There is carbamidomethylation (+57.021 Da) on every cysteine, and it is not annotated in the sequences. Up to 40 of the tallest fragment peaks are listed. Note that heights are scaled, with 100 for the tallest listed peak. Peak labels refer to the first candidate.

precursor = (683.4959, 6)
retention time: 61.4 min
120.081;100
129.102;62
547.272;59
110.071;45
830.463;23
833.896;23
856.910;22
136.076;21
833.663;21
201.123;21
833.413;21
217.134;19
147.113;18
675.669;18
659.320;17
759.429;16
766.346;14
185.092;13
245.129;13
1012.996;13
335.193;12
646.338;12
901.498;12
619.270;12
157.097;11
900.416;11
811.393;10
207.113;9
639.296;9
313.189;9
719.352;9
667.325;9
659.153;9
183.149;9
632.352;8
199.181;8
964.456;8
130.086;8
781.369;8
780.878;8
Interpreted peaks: y1 +K = 147.113, y3 +TS = 335.193, y5 +PD = 547.272, y6 +V = 646.338, y7 +L = 759.429, y8 +A = 830.463, y9 +A = 901.498, y16++ = 856.910, y19++ +PSK = 1012.996, y19+++ = 675.669, y20+++ +M = 719.352, b2 +FP = 245.129, b7 = 766.346, y1-H2O = 129.102, y1-NH3 = 130.086, a2 = 217.134, internal-PS-CO = 157.097, internal-PS = 185.092, internal-PSK = 313.189, internal-PSSFAE = 619.270, H immonium = 110.071, F immonium = 120.081
Potential peptides:
  FPSSFAEPLDKGEMEFKMPSKPGEDFEHAALVPDTSK: high, 90%
Modifications: none | Formula: C184H275N43O59S2 | Monoisotopic mass: 4094.9282 Da | Error: +0.9 ppm | Taxon: Mus musculus | Order not shown by the fragments: F1-P2, S3-E7, P8-K17, P19-K21, P22-H28, P33-D34, T35-S36

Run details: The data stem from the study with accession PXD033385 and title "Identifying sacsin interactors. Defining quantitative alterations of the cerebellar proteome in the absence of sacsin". Species listed for the study: Homo sapiens and Mus musculus. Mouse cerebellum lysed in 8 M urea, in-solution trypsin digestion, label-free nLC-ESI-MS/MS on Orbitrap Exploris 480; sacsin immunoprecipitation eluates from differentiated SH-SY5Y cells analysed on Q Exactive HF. Experimental condition: strain: C57BL/6; material: cerebellum; genotype: Sacs knockout; extract: whole tissue lysate (8 M urea); method: Orbitrap Exploris 480. Protease for the digest: trypsin. Fragmentation technique: HCD.